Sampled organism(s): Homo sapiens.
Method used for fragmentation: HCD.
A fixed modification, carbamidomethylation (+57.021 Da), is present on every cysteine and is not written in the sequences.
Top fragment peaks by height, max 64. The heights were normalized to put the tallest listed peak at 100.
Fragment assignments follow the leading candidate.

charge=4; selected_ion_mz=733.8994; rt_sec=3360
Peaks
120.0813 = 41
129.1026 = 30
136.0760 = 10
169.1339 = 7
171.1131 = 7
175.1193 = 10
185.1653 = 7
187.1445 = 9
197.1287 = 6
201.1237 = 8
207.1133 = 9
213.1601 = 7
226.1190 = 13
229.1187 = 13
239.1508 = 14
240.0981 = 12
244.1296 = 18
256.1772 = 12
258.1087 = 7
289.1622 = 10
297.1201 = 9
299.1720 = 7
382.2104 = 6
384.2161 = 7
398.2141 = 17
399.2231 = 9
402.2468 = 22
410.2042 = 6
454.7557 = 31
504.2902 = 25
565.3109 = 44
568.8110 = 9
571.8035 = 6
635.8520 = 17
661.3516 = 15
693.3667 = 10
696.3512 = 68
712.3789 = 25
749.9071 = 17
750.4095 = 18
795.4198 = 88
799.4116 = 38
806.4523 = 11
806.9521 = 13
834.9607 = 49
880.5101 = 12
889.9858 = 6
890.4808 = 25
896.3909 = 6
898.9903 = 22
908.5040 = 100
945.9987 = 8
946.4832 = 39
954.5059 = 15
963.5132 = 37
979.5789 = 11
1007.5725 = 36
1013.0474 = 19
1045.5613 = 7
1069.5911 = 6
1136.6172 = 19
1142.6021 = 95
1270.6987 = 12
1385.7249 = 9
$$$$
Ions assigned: y1 = 175.1193, y2 = 289.1622, y3 = 402.2468, y4 = 565.3109, y5 = 712.3789, y6 = 799.4116, y7 = 946.4832, y9 = 1142.6021, y9 2+ = 571.8035, y10 = 1270.6987, y10 2+ = 635.8520, y11 = 1385.7249, y11 2+ = 693.3667, y12 2+ = 749.9071, y13 2+ = 806.4523, y14 2+ = 834.9607, y15 2+ = 898.9903, y16 2+ = 963.5132, y17 2+ = 1013.0474, y18 2+ = 1069.5911, b2 = 256.1772, b6 = 696.3512, b7 = 795.4198, b7 2+ = 398.2141, b8 = 908.5040, b8 2+ = 454.7557, b9 = 1007.5725, b9 2+ = 504.2902, b10 = 1136.6172, b10 2+ = 568.8110, b12 2+ = 661.3516, y15-H2O 2+ = 889.9858, y16-H2O 2+ = 954.5059, b2-NH3 = 239.1508, a8 = 880.5101, a9 = 979.5789, internal PV-CO = 169.1339, internal GL = 171.1131, internal VL-CO = 185.1653, internal PV = 197.1287, internal VE-CO = 201.1237, internal VL = 213.1601, internal VE = 229.1187, internal EQ-H2O = 240.0981, internal DK = 244.1296, internal EQ = 258.1087, internal QGL = 299.1720, internal GLLD = 399.2231, imm F = 120.0813, imm Y = 136.0760, y12 2+ 13C = 750.4095, y13 2+ 13C = 806.9521
Best hit: VRPPMDVLVEQGLLDKPVFSFYLNR
How sure: 0.99
Runners-up: nothing close
Modified residues: none; Calculated mass: 2931.5681 Da; Precursor error: +0.1 ppm; Cleavages seen: 19 of 24; Neutral mass: 2931.568 Da